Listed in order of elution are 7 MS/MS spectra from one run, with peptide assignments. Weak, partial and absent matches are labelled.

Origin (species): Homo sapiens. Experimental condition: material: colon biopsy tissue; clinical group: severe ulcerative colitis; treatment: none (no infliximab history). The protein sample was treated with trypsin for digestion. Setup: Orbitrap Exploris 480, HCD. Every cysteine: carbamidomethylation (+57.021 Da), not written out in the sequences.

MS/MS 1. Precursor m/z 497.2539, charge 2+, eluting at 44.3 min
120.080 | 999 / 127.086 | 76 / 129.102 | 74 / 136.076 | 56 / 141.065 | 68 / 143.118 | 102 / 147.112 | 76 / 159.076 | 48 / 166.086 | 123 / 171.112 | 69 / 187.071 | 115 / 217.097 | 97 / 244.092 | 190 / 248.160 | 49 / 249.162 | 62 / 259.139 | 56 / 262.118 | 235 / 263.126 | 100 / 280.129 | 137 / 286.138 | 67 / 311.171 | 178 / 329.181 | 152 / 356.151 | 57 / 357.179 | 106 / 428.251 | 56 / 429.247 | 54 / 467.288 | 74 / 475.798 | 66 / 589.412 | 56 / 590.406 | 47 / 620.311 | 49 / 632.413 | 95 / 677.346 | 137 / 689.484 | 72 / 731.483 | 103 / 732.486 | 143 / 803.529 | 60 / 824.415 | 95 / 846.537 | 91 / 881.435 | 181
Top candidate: ADGIVSK[Carbamyl]NF
ID confidence: 0.90
Mods: carbamylation on K7
Theoretical neutral mass: 992.4927 Da
Cleavages seen: 5 of 8
Species: Homo sapiens
Measured neutral mass: 992.493 Da
Annotation:
| m/z | ion |
|---|---|
| 166.086 | y_1 |
| 280.129 | y_2 |
| 187.071 | b_2 |
| 244.092 | b_3 |
| 357.179 | b_4 |
| 262.118 | y_2-H2O |
| 159.076 | a_2 |
| 329.181 | a_4 |
| 286.138 | internal-DGI |
| 120.080 | Imm-F |

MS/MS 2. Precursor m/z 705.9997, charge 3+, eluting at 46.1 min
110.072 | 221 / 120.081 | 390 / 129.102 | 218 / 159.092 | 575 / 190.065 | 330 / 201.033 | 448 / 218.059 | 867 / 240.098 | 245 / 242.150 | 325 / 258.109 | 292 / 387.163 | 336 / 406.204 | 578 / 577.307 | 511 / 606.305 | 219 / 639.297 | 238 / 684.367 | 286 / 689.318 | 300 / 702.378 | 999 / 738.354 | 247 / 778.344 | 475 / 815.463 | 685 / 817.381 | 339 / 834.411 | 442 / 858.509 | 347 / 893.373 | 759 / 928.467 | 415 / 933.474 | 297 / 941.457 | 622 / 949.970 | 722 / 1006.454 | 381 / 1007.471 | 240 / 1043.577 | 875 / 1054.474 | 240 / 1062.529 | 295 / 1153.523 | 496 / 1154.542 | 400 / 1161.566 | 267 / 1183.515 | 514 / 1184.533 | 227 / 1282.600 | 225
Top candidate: GCWDSIHVVEVQEK[Carbamyl]SSGR
ID confidence: 0.40
Alternatives: something else (0.60)
Measured neutral mass: 2114.977 Da
Annotation:
| m/z | ion |
|---|---|
| 406.204 | y_4 |
| 577.307 | y_5 |
| 834.411 | y_7 |
| 933.474 | y_8 |
| 1062.529 | y_9 |
| 1161.566 | y_10 |
| 949.970 | y_16++ |
| 218.059 | b_2 |
| 1054.474 | b_9 |
| 1183.515 | b_10 |
| 1282.600 | b_11 |
| 689.318 | y_6-NH3 |
| 817.381 | y_7-NH3 |
| 941.457 | y_16-NH3++ |
| 190.065 | a_2 |
| 240.098 | internal-QE-H2O |
| 258.109 | internal-QE |
| 110.072 | Imm-H |
| 159.092 | Imm-W |

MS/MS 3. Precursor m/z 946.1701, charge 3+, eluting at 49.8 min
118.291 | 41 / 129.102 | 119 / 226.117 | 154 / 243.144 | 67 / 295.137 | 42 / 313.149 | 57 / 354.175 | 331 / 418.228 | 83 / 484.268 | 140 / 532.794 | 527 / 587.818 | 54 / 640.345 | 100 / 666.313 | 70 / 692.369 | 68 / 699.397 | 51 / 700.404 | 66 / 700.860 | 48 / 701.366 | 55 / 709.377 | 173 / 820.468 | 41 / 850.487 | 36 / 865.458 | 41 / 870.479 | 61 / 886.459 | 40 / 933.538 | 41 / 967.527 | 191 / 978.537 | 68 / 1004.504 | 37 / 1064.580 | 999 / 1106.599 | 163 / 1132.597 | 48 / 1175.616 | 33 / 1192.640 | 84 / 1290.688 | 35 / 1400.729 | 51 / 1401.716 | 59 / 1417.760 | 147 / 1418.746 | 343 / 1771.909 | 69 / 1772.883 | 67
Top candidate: MLK[Carbamyl]PQPLQQPSQPQQPPPTQQAVAR
ID confidence: 0.35
Alternatives: [Carbamyl]-MLKPQPLQQPSQPQQPPPTQQAVAR (0.05); something else (0.60)
Same sequence; the site is what is uncertain.
Measured neutral mass: 2835.488 Da
Annotation under the best match:
| m/z | ion |
|---|---|
| 870.479 | y_8 |
| 967.527 | y_9 |
| 484.268 | y_9++ |
| 1064.580 | y_10 |
| 532.794 | y_10++ |
| 1192.640 | y_11 |
| 1417.760 | y_13 |
| 709.377 | y_13++ |
| 865.458 | y_16++ |
| 1175.616 | y_11-NH3 |
| 587.818 | y_11-H2O++ |
| 1400.729 | y_13-NH3 |
| 700.860 | y_13-NH3++ |
| 1401.716 | b_12-H2O |
| 701.366 | b_12-H2O++ |
| 1418.746 | prec++ |
| 226.117 | internal-PQ |
| 295.137 | internal-QPS-H2O |
| 313.149 | internal-QPS |
| 354.175 | internal-QQP |
| 666.313 | internal-PSQPQQ |
| 692.369 | internal-PQPLQQ |

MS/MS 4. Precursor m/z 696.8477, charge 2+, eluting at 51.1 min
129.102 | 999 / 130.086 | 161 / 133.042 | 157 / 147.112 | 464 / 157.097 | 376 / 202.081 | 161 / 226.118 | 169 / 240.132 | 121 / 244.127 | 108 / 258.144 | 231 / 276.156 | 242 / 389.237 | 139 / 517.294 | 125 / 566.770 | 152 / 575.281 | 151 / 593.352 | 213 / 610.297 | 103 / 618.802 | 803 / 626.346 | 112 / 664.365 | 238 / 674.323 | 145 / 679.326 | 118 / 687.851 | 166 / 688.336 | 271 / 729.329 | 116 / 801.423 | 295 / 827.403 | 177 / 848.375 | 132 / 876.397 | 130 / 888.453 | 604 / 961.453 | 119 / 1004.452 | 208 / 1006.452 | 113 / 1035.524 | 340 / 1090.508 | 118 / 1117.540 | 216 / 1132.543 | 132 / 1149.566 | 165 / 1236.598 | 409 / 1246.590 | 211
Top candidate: GVSNFSHFQIEK
ID confidence: 0.99
Mods: none
Theoretical neutral mass: 1391.6834 Da
Cleavages seen: 10 of 11
Species: Homo sapiens
Measured neutral mass: 1391.681 Da
Annotation:
| m/z | ion |
|---|---|
| 147.112 | y_1 |
| 276.156 | y_2 |
| 389.237 | y_3 |
| 517.294 | y_4 |
| 664.365 | y_5 |
| 801.423 | y_6 |
| 888.453 | y_7 |
| 1035.524 | y_8 |
| 1149.566 | y_9 |
| 575.281 | y_9++ |
| 1236.598 | y_10 |
| 618.802 | y_10++ |
| 157.097 | b_2 |
| 244.127 | b_3 |
| 729.329 | b_7 |
| 876.397 | b_8 |
| 1004.452 | b_9 |
| 1117.540 | b_10 |
| 1246.590 | b_11 |
| 130.086 | y_1-NH3 |
| 258.144 | y_2-H2O |
| 1132.543 | y_9-NH3 |
| 566.770 | y_9-NH3++ |
| 226.118 | b_3-H2O |
| 129.102 | a_2 |
| 688.336 | prec-NH3++ |
| 202.081 | internal-SN |

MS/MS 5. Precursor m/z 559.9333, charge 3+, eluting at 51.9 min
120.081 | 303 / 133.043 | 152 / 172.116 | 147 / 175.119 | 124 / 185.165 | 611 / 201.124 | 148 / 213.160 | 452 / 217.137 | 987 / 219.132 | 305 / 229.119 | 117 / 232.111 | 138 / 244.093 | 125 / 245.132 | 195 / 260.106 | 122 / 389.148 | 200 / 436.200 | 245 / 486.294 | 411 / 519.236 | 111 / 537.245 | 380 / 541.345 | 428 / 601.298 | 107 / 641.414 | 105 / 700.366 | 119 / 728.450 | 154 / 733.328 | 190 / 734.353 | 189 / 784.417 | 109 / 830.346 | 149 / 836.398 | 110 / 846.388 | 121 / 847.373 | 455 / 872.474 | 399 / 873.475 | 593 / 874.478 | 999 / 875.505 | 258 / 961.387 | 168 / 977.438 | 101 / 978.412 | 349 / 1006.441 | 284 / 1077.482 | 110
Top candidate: LVVECVMNN[Ammonia-loss]VTCTR
ID confidence: 0.70
Alternatives: something else (0.30)
Measured neutral mass: 1676.778 Da
Annotation:
| m/z | ion |
|---|---|
| 175.119 | y_1 |
| 436.200 | y_3 |
| 537.245 | y_4 |
| 733.328 | y_6 |
| 847.373 | y_7 |
| 978.412 | y_8 |
| 1077.482 | y_9 |
| 213.160 | b_2 |
| 601.298 | b_5 |
| 700.366 | b_6 |
| 519.236 | y_4-H2O |
| 830.346 | y_7-NH3 |
| 961.387 | y_8-NH3 |
| 185.165 | a_2 |
| 389.148 | internal-VEC |
| 133.043 | Imm-C(cam) |

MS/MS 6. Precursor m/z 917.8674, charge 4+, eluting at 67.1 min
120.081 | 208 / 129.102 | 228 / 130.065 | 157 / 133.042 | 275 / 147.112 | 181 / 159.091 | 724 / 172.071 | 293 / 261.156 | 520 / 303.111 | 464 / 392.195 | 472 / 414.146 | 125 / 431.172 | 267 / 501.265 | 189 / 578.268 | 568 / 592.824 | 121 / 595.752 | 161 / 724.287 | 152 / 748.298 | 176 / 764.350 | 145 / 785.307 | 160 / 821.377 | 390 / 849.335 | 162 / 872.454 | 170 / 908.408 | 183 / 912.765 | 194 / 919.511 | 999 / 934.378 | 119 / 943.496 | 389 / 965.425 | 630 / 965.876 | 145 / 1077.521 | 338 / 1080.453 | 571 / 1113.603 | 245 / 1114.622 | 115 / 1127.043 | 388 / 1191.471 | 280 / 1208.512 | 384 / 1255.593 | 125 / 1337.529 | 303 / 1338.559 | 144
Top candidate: NGMQFSTWDNDNDKFEGNCAEQDGSGWWMNK
ID confidence: 0.90
Mods: only the fixed ones
Theoretical neutral mass: 3667.4463 Da
Cleavages seen: 13 of 30
Species: Homo sapiens
Measured neutral mass: 3667.440 Da
Annotation:
| m/z | ion |
|---|---|
| 147.112 | y_1 |
| 261.156 | y_2 |
| 392.195 | y_3 |
| 578.268 | y_4 |
| 764.350 | y_5 |
| 821.377 | y_6 |
| 908.408 | y_7 |
| 965.425 | y_8 |
| 1080.453 | y_9 |
| 1208.512 | y_10 |
| 172.071 | b_2 |
| 303.111 | b_3 |
| 431.172 | b_4 |
| 129.102 | y_1-H2O |
| 1191.471 | y_10-NH3 |
| 595.752 | y_10-H2O++ |
| 414.146 | b_4-NH3 |
| 748.298 | b_7-H2O |
| 934.378 | b_8-H2O |
| 120.081 | Imm-F |
| 133.042 | Imm-C(cam) |
| 159.091 | Imm-W |

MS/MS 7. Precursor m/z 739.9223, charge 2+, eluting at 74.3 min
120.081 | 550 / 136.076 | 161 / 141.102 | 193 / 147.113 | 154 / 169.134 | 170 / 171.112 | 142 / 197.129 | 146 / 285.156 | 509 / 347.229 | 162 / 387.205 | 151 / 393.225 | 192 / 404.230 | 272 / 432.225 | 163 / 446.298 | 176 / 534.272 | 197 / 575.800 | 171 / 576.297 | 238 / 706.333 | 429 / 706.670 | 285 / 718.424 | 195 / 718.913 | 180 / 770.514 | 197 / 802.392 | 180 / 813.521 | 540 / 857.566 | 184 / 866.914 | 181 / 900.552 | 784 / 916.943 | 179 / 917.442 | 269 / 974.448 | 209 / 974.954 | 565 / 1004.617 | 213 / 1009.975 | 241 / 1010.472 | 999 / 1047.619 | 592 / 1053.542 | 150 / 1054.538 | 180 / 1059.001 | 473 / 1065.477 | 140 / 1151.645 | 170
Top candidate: LGNFFSPK[Carbamyl]VVSLK
ID confidence: 0.90
Mods: carbamylation on K8
Theoretical neutral mass: 1477.8293 Da
Cleavages seen: 8 of 12
Species: Homo sapiens
Measured neutral mass: 1477.830 Da
Annotation:
| m/z | ion |
|---|---|
| 147.113 | y_1 |
| 347.229 | y_3 |
| 446.298 | y_4 |
| 813.521 | y_7 |
| 900.552 | y_8 |
| 1047.619 | y_9 |
| 171.112 | b_2 |
| 285.156 | b_3 |
| 432.225 | b_4 |
| 404.230 | a_4 |
| 120.081 | Imm-F |